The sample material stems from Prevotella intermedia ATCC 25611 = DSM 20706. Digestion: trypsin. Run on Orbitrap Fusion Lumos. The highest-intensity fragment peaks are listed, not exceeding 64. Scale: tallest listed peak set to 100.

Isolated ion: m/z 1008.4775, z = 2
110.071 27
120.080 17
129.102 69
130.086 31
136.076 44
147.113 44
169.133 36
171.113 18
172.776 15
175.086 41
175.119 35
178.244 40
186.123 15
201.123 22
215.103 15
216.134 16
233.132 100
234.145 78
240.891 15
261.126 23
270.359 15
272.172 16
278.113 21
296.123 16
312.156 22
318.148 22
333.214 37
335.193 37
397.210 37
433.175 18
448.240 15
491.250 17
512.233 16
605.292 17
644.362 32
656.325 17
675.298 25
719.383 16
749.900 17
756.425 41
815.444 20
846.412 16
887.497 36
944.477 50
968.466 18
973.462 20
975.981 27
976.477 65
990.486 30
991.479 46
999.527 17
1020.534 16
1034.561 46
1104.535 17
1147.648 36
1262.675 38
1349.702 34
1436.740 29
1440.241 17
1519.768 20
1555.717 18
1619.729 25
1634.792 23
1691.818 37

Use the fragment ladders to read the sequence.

The precursor, m/z 1008.4775 with charge state 2+, has neutral mass 2014.940 Da.

y-ion series, C-terminus onward, starting at 19.018 (water plus a proton):
y1 147.113: +128.095 = K
y2 234.145: +87.032 = S
y3 333.214: +99.069 = V
y4 448.240: +115.026 = D
y6 644.362: +196.122 = possibly P + V (order not shown)
y8 887.497: +243.135 = possibly D + K, or R + S (order not shown)
y9 1034.561: +147.064 = F
y10 1147.648: +113.087 = L/I
y11 1262.675: +115.027 = D
y12 1349.702: +87.027 = S
y13 1436.740: +87.038 = S
Difference between MH+ and the last y ion: 579.21 = an unread stretch

b series, N-terminal end first, starting from the mass of a proton (1.007):
b2 261.126: +260.119 = possibly L/I + M(+15.99), or P + Y (order not shown)
b3 318.148: +57.022 = G
b4 433.175: +115.027 = D

Across the two ladders, b 433.175 to the complement of y 1436.740: 147.04 = M(+15.99)

Sequence with mass gaps: [gap 260.119]GDM(ox)SSDLF[gap 243.135][gap 196.122]DVSK. L is written for L/I.

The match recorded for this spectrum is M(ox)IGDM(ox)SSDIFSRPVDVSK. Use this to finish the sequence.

Gap 260.119 -> M(ox)I (260.119)
Gap 243.135 -> SR (243.133)
Gap 196.122 -> PV (196.121)
Its calculated mass is 2014.934 Da, and the precursor gives 2014.940.

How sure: very strong, 99%
Explained peaks:
| m/z | ion |
|---|---|
| 233.132 | a2 |
| 234.145 | y2 |
| 129.102 | y1-H2O |
| 976.477 | precursor-CH4SO^2+ |
| 1034.561 | y9 |
| 147.113 | y1 |
| 1262.675 | y11 |
| 333.214 | y3 |
| 1691.818 | y16-CH4SO |
| 1147.648 | y10 |
| 887.497 | y8 |
| 1349.702 | y12 |
| 644.362 | y6 |
| 130.086 | y1-NH3 |
| 1436.740 | y13 |
| 1619.729 | b15-CH4SO |
| 261.126 | b2 |
| 1634.792 | y15-CH4SO |
| 318.148 | b3 |
| 312.156 | PVD internal |
| 1519.768 | y14-CH4SO |
| 433.175 | b4 |
| 120.080 | imm(F) |
| 216.134 | y2-H2O |
| 448.240 | y4 |